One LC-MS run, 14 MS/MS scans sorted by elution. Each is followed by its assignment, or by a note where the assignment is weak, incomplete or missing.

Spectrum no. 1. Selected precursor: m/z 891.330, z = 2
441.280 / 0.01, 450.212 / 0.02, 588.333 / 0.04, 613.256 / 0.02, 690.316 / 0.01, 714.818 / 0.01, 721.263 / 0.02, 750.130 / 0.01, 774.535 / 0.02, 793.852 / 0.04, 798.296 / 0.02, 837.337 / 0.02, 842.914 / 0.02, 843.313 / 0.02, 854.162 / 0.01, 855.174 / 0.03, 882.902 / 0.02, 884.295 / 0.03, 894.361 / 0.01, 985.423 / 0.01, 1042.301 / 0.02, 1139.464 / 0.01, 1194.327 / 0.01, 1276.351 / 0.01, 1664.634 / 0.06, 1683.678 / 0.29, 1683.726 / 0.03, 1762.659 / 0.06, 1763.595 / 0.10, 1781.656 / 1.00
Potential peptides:
#1 ADS[+79.9663]DS[+79.9663]EDKGEESKPK, 0.45
#2 ADS[+79.9663]DSEDKGEES[+79.9663]KPK, 0.10
#3 something unlisted, 0.45
The site of the modification is ambiguous.
Labelled peaks, taking the likeliest candidate: 441.28 is y4-H2O, 588.33 is y5, 798.30 is y13 2+, 1194.33 is b10, 1781.66 is prec

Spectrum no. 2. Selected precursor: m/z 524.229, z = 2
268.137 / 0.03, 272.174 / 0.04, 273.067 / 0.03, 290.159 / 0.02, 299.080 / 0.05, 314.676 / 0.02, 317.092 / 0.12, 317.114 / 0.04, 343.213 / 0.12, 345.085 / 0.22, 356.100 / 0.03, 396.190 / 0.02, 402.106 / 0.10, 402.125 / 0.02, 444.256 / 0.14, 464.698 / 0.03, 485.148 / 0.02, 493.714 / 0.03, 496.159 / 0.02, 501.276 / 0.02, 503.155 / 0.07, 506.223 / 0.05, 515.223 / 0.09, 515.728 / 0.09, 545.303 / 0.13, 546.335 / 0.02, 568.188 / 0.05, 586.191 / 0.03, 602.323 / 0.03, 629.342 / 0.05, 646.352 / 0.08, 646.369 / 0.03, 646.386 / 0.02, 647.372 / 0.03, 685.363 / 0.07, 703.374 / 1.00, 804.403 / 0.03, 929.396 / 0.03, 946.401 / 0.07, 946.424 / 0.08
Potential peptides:
#1 TY[+79.9663]GTTTAPR, 0.99
Mods: phosphorylation on Y2 | Molecular formula: C41H67N12O18P | Protein: 182 kDa tankyrase-1-binding protein (TNKS1BP1, Q9C0C2)
Labelled peaks: 272.17 is y2, 314.68 is y6-H2O 2+, 317.09 is a2, 343.21 is y3, 345.09 is b2, 402.11 is b3, 444.26 is y4, 464.70 is y8-H2O 2+, 485.15 is b4-H2O, 503.16 is b4, 515.22 is prec-H2O 2+, 515.73 is prec-H2O 2+ M+1, 545.30 is y5, 586.19 is b5-H2O, 646.35 is y6, 685.36 is y7-H2O, 703.37 is y7, 946.40 is y8

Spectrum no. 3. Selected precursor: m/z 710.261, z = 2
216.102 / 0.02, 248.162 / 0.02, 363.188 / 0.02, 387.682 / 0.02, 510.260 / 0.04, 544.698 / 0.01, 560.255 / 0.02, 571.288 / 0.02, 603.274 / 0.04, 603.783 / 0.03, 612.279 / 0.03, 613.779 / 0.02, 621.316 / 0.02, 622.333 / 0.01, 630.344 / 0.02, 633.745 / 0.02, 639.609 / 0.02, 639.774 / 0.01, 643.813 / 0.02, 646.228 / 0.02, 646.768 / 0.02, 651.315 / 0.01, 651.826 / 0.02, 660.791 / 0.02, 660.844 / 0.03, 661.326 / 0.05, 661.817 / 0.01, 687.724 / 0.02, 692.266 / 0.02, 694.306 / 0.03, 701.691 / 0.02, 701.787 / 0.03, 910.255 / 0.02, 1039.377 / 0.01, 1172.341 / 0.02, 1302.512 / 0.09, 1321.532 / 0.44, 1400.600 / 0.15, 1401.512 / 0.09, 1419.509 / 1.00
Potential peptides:
#1 KS[+79.9663]STSGS[+79.9663]DFDTK, 0.25
#2 KSS[+79.9663]TSGS[+79.9663]DFDTK, 0.15
#3 KS[+79.9663]STS[+79.9663]GSDFDTK, 0.10
#4 KSST[+79.9663]SGS[+79.9663]DFDTK, 0.10
#5 something unlisted, 0.40
The site of the modification is ambiguous.
Labelled peaks, taking the likeliest candidate: 248.16 is y2, 363.19 is y3, 510.26 is y4, 694.31 is y6-H3PO4, 910.26 is b8, 1172.34 is b10, 1419.51 is prec

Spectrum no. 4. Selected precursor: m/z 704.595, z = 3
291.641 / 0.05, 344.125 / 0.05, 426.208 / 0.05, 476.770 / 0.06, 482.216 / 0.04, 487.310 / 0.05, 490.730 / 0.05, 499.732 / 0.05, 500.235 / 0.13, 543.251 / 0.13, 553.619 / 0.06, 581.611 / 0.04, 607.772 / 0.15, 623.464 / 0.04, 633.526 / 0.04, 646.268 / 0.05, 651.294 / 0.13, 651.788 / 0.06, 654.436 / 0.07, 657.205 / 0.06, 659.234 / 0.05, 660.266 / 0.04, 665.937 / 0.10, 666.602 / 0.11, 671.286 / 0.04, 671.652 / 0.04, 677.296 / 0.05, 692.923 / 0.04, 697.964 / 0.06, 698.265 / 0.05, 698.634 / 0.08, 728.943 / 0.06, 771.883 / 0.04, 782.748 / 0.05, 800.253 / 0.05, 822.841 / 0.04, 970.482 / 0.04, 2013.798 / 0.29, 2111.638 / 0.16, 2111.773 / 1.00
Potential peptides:
#1 RGGHSSVSTESESSS[+79.9663]FHS[+79.9663]S, 0.30
#2 RGGHSSVSTESESS[+79.9663]SFHS[+79.9663]S, 0.20
#3 RGGHSSVSTESESS[+79.9663]S[+79.9663]FHSS, 0.10
#4 RGGHSSVSTESESSSFHS[+79.9663]S[+79.9663], 0.05
#5 something unlisted, 0.35
The site of the modification is ambiguous.
Labelled peaks, taking the likeliest candidate: 291.64 is b6 2+, 426.21 is b9-H2O 2+, 490.73 is b10-H2O 2+, 499.73 is b10 2+, 543.25 is b11 2+, 607.77 is b12 2+, 651.29 is b13 2+, 800.25 is y7-H3PO4, 2111.77 is prec

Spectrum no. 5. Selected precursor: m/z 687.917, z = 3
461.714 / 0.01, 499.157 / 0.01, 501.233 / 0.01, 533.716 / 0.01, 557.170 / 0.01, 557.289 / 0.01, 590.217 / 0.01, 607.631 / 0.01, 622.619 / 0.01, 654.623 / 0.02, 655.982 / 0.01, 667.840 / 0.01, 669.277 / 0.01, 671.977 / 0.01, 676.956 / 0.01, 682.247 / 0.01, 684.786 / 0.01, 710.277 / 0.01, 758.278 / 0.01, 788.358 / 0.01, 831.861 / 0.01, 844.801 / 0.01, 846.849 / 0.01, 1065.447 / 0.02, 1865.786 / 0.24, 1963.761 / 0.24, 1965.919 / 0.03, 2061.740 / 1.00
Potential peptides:
#1 RHQYSDYDY[+79.9663]HSSS[+79.9663]EK, 0.15
#2 RHQYSDYDY[+79.9663]HS[+79.9663]SSEK, 0.10
#3 RHQYSDYDY[+79.9663]HSS[+79.9663]SEK, 0.10
#4 RHQYSDYDYHS[+79.9663]SS[+79.9663]EK, 0.10
#5 something unlisted, 0.55
The site of the modification is ambiguous.
Labelled peaks, taking the likeliest candidate: 499.16 is y7 2+, 682.25 is prec-NH3 3+, 758.28 is b11-NH3 2+, 844.80 is b13-H3PO4 2+, 1065.45 is b8, 2061.74 is prec

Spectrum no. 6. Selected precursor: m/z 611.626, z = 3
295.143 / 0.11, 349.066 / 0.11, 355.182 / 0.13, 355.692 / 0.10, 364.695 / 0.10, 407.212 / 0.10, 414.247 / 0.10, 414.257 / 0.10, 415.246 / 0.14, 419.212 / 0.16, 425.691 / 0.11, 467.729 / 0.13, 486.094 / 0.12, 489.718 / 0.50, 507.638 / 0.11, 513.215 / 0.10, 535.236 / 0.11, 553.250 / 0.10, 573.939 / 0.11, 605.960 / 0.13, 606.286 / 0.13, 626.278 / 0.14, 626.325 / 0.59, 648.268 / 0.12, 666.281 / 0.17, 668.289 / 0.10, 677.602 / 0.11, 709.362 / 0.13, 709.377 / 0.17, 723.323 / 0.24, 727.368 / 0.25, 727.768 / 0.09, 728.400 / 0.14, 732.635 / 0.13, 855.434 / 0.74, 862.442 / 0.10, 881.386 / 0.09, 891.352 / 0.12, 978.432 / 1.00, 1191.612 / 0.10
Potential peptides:
#1 RGSLPDTQPSQGPS[+79.9663]TPK, 0.45
#2 RGSLPDTQPSQGPST[+79.9663]PK, 0.40
The site of the modification is ambiguous.
Protein: Kinesin-like protein KIF18B (KIF18B, Q86Y91)
Labelled peaks, taking the likeliest candidate: 355.18 is b7-H2O 2+, 414.25 is b4, 419.21 is b8-H2O 2+, 489.72 is y9 2+, 626.28 is internal-PDTQPS, 626.33 is b6, 648.27 is y6-H2O, 666.28 is y6, 709.36 is b7-H2O, 727.37 is b7, 855.43 is b8, 881.39 is y8, 978.43 is y9

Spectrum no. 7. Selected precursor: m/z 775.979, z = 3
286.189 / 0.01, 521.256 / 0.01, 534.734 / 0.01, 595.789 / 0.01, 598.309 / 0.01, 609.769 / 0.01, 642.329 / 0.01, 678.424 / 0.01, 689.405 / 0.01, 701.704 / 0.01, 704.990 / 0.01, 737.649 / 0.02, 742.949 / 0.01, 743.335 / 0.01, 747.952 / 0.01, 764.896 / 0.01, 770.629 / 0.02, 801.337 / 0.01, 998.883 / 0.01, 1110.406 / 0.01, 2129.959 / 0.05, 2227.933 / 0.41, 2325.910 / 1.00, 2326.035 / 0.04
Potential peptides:
#1 KDS[+79.9663]NELSDS[+79.9663]AGEEDSADLKR, 0.20
#2 KDS[+79.9663]NELS[+79.9663]DSAGEEDSADLKR, 0.20
#3 KDSNELS[+79.9663]DS[+79.9663]AGEEDSADLKR, 0.15
#4 something unlisted, 0.45
The site of the modification is ambiguous.
Labelled peaks, taking the likeliest candidate: 286.19 is y2-NH3, 595.79 is y11 2+, 689.41 is y6, 2325.91 is prec

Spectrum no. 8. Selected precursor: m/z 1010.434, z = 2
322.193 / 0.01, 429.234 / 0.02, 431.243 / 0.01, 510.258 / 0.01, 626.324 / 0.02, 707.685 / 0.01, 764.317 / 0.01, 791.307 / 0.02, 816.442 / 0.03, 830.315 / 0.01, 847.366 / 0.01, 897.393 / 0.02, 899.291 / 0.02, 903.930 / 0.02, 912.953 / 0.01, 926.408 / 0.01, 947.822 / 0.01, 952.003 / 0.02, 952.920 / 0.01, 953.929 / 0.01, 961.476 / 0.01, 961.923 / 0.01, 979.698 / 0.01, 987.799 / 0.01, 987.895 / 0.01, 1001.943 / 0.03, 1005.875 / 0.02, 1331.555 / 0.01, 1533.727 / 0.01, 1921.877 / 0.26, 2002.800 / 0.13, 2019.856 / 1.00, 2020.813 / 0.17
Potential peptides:
#1 VETVSQPS[+79.9663]ES[+79.9663]PKDTIDK, 0.30
#2 VETVS[+79.9663]QPSES[+79.9663]PKDTIDK, 0.25
#3 something unlisted, 0.45
The site of the modification is ambiguous.
Labelled peaks, taking the likeliest candidate: 429.23 is b4, 626.32 is b6-H2O, 816.44 is y7, 2019.86 is prec

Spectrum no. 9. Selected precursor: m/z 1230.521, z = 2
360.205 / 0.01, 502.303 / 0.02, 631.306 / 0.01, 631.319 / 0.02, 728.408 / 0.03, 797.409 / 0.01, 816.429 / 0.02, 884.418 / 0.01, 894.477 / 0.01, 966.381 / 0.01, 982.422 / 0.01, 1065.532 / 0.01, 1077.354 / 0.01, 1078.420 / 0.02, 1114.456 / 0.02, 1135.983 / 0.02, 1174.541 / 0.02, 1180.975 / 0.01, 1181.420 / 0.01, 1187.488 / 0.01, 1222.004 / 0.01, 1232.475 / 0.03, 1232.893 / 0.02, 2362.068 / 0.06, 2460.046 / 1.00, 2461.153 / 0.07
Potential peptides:
#1 ALSSAVQAS[+79.9663]PTSPGGSPSS[+79.9663]PSSGQR, 0.25
#2 ALSSAVQASPTS[+79.9663]PGGSPSS[+79.9663]PSSGQR, 0.15
#3 ALSSAVQAS[+79.9663]PTSPGGS[+79.9663]PSSPSSGQR, 0.10
#4 ALSSAVQASPTSPGGS[+79.9663]PSS[+79.9663]PSSGQR, 0.10
#5 something unlisted, 0.40
The site of the modification is ambiguous.
Labelled peaks, taking the likeliest candidate: 360.21 is y3, 631.32 is y6, 728.41 is b8, 797.41 is b9-H3PO4, 884.42 is y9-H3PO4, 894.48 is b10-H3PO4, 966.38 is y19 2+, 1222.00 is prec-NH3 2+, 2460.05 is prec

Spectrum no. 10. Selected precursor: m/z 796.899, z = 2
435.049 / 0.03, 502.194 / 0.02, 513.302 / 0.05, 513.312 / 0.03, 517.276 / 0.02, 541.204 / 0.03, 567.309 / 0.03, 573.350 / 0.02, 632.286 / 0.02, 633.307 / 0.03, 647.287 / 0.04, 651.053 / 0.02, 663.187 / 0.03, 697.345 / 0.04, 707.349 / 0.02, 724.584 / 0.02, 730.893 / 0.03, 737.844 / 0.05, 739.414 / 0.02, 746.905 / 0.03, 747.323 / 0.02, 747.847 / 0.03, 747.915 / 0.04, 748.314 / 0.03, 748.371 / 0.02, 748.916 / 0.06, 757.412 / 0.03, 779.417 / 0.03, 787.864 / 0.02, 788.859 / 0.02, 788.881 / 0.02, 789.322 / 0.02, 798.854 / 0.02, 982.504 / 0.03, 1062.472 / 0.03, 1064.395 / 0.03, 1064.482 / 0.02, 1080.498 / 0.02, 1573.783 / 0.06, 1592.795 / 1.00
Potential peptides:
#1 SSGKT[+79.9663]PETLVPTAPK, 0.40
#2 S[+79.9663]SGKTPETLVPTAPK, 0.15
#3 something unlisted, 0.45
The site of the modification is ambiguous.
Labelled peaks, taking the likeliest candidate: 513.30 is y5, 541.20 is b5, 747.92 is prec-H3PO4 2+, 982.50 is b10-H3PO4, 1062.47 is b10-H2O, 1080.50 is b10, 1592.80 is prec

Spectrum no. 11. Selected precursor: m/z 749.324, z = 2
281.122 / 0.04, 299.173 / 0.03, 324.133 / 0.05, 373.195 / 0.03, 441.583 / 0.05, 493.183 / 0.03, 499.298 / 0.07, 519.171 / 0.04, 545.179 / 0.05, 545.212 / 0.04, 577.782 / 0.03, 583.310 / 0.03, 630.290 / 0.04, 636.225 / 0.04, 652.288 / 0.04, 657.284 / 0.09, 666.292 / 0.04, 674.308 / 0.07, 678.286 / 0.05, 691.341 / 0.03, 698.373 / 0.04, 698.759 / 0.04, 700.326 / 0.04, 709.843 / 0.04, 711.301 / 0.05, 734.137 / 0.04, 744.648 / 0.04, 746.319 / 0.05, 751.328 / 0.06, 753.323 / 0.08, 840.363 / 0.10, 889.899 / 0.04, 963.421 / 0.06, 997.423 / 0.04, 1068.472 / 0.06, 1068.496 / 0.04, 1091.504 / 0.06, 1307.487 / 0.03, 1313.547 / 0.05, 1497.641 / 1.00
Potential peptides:
#1 SPNMDISSS[+79.9663]PNIR, 0.95
Mods: phosphorylation on S9 | Molecular formula: C57H97N18O25PS | Protein: Bromodomain and WD repeat-containing protein 3 (BRWD3, Q6RI45)
Labelled peaks: 281.12 is b3-H2O, 499.30 is y4, 545.21 is b5, 657.28 is y11 2+, 666.29 is y5, 700.33 is prec-H3PO4 2+, 753.32 is y6, 840.36 is y7, 1068.47 is y9, 1313.55 is y11, 1497.64 is prec

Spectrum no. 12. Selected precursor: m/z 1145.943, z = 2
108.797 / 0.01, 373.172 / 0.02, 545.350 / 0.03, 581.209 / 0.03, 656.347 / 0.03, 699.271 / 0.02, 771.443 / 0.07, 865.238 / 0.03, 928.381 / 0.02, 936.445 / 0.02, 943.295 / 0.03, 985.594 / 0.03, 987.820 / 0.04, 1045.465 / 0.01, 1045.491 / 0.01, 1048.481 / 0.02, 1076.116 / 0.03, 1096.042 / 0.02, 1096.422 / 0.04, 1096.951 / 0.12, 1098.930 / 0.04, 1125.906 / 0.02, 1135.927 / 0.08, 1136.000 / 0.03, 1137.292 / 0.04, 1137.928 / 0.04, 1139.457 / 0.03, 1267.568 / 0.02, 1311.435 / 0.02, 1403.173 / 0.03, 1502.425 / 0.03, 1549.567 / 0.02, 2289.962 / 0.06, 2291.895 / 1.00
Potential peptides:
#1 S[+79.9663]AYQEYDSDS[+79.9663]DVPEELKR, 0.25
#2 SAYQEYDS[+79.9663]DS[+79.9663]DVPEELKR, 0.10
#3 SAYQEY[+79.9663]DSDS[+79.9663]DVPEELKR, 0.05
#4 something unlisted, 0.60
The site of the modification is ambiguous.
Labelled peaks, taking the likeliest candidate: 545.35 is y4, 771.44 is y6, 1096.95 is prec-H3PO4 2+, 1267.57 is y10, 1502.43 is b12-H2O

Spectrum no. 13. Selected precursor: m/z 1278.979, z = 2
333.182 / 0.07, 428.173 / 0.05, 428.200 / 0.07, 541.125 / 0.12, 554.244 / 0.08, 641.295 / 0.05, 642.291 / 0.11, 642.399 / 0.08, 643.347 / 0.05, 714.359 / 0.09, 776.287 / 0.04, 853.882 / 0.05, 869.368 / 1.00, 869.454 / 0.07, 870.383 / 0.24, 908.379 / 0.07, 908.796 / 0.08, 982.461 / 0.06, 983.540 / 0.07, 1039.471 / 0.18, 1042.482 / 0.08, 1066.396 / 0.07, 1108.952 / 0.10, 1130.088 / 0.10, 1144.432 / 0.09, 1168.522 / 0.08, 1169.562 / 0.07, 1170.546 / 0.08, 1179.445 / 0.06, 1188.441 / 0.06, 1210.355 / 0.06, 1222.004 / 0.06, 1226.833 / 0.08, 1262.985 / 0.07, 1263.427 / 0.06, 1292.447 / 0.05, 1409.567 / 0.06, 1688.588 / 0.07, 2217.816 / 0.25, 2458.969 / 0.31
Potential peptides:
#1 [-17.0265]-QASASY[+79.9663]DSEEEEEGLPMSYDEK, 0.80
#2 [-17.0265]-QASASYDS[+79.9663]EEEEEGLPMSYDEK, 0.10
#3 something unlisted, 0.10
The site of the modification is ambiguous.
Protein: Bromodomain-containing protein 3 (BRD3, Q15059)
Labelled peaks, taking the likeliest candidate: 428.17 is b5, 554.24 is y4, 869.37 is y7, 982.46 is y8, 1039.47 is y9, 1144.43 is y19 2+, 1168.52 is y10, 1179.45 is y20-NH3 2+, 1409.57 is y12-NH3, 1688.59 is b15

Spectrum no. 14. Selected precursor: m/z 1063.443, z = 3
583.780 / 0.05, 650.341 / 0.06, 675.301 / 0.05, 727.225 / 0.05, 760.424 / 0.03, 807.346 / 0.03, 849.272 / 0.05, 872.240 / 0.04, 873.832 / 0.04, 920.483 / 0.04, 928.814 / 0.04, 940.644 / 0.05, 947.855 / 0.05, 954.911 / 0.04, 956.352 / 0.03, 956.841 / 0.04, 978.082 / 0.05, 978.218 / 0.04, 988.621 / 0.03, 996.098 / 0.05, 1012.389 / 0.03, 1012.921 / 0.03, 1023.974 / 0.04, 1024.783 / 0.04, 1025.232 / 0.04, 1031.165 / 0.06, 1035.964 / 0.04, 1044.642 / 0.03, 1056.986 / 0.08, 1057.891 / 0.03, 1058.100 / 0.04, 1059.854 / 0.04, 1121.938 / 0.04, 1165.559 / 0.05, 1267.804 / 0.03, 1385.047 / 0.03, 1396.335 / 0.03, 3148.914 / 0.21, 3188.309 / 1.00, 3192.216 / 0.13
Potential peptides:
#1 VLSGNC[+57.0215]NHQEGTSS[+79.9663]DDELPSAEMIDFQK, 0.20
#2 VLSGNC[+57.0215]NHQEGTS[+79.9663]SDDELPSAEMIDFQK, 0.15
#3 VLS[+79.9663]GNC[+57.0215]NHQEGTSSDDELPSAEMIDFQK, 0.15
#4 VLSGNC[+57.0215]NHQEGT[+79.9663]SSDDELPSAEMIDFQK, 0.10
#5 something unlisted, 0.40
The site of the modification is ambiguous.
Labelled peaks, taking the likeliest candidate: 650.34 is y5, 1012.39 is b18 2+, 1165.56 is y10, 3188.31 is prec

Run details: This one is from Homo sapiens. Sample conditions: strain: HEK293T; material: cell lysate; extract: TiO2 phosphopeptide enrichment. Protease for the digest: trypsin.